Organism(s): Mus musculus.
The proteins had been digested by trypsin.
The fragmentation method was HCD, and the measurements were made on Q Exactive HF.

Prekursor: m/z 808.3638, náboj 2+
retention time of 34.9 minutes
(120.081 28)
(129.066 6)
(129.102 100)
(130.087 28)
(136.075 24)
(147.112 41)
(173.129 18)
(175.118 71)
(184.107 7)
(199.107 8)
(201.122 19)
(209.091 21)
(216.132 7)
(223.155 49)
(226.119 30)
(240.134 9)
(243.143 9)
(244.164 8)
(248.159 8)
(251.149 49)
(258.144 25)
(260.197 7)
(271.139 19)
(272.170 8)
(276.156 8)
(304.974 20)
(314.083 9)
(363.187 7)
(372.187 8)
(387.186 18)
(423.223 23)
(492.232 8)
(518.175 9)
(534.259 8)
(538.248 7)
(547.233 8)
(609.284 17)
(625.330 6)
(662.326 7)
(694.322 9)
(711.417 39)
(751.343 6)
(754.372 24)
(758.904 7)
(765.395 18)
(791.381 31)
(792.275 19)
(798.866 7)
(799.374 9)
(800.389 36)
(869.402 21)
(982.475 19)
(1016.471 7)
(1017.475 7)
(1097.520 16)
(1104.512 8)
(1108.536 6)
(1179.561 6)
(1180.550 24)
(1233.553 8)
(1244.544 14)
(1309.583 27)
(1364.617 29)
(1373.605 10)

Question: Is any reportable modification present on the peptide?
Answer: Yes. To report: oxidation on M4.

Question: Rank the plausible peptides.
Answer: NKEM[+15.9949]DIDESLYSR (secure, 99%)

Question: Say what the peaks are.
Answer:
136.075	Y immonium
175.118	y1+
226.119	b2-NH3+
243.143	b2+
372.187	b3+
625.330	y5+
751.343	y12++
754.372	y6+
869.402	y7+
982.475	y8+
1097.520	y9+
1180.550	y10-CH4SO+
1244.544	y10+
1309.583	y11-CH4SO+

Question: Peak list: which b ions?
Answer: b2 and b3.

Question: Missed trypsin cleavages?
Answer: 1 found, after K2.

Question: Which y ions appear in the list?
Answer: y1, y5, y6, y7, y8, y9, y10 and y12.

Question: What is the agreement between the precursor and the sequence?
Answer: The expected m/z is 808.3671, making the error -4.0 ppm.